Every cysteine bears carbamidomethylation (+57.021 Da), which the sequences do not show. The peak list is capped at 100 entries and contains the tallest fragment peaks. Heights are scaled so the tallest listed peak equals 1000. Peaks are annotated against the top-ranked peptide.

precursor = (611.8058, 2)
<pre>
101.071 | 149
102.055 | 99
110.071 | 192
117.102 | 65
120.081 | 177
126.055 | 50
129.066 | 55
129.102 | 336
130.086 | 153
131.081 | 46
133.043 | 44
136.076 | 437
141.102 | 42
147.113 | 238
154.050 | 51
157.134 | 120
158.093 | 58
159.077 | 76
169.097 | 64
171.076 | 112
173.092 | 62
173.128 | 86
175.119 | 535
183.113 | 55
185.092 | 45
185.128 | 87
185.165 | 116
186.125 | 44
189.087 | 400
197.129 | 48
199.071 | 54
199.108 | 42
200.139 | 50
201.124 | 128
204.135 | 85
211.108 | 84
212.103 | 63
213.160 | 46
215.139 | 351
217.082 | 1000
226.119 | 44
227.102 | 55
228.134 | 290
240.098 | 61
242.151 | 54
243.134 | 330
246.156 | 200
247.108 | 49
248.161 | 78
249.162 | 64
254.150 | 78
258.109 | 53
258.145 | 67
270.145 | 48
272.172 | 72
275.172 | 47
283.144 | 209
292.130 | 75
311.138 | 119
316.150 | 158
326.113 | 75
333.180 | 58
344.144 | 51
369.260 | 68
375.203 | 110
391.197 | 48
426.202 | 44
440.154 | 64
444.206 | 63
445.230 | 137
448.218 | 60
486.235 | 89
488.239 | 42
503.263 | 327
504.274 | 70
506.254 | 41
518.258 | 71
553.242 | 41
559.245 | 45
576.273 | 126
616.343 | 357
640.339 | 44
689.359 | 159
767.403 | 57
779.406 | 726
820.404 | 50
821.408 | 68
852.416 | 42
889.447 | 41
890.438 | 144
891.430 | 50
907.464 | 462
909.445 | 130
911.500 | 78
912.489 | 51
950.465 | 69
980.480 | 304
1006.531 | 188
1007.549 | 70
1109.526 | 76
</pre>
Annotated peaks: y1 +R (175.119); y2 +A (246.156); y4 +QE (503.263); y5 +I (616.343); y6 +Y (779.406); y7 +Q (907.464); y8 +V (1006.531); b2 +SE (217.082); b3 +V (316.150); b4 +Q (444.206); y1-NH3 (158.093); y4-NH3 (486.235); y7-H2O (889.447); y7-NH3 (890.438); y7-H2O++ (445.230); b2-H2O (199.071); b4-H2O (426.202); a2 (189.087); internal VQ-CO (200.139); internal VQ (228.134); internal QE-H2O (240.098); internal IQ (242.151); internal QE (258.109); internal QY (292.130); internal VQY (391.197); Imm-Q (101.071); Imm-E (102.055); Imm-Y (136.076)
Possible sequences: {"SEVQYIQEAR": 0.99}
Mods: none
Precursor error: -1.6 ppm
Share of listed intensity explained: 49%
Bonds covered: 7 of 9
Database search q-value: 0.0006
Observed mass: 1221.597 Da

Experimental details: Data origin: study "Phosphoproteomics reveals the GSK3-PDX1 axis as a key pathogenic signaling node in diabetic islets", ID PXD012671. Species in the dataset: Homo sapiens and Mus musculus. Recorded for this sample: material: pancreatic islets. Enzyme: trypsin. MS instrument: Q Exactive | fragmentation: HCD.